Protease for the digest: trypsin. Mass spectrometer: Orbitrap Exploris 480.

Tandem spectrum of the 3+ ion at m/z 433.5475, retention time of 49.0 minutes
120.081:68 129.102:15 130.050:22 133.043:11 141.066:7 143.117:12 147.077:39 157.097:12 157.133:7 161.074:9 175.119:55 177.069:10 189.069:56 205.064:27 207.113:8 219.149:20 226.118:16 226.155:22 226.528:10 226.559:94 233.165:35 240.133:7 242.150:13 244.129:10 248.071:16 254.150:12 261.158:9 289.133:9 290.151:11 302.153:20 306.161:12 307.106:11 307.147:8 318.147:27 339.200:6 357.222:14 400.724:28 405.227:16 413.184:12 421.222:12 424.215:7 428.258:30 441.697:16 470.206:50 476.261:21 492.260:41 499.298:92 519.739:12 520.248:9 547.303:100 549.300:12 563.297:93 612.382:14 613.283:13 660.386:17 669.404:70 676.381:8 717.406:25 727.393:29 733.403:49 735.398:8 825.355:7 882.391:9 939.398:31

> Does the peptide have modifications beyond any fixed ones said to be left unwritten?
No reportable modification.

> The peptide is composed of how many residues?
Residues: 11.

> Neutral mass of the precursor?
1297.621 Da, the result of (m/z minus 1.00728) times 3.

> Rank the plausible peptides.
IFVGGPDHWDR (prob. 0.99)

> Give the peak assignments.
120.08  immonium F
175.12  y1
233.17  a2
261.16  b2
290.15  y2
307.15  y4(2+)
413.18  y6(2+)
441.70  y7(2+)
470.21  y8(2+)
519.74  y9(2+)
613.28  y4
825.36  y6
882.39  y7
939.40  y8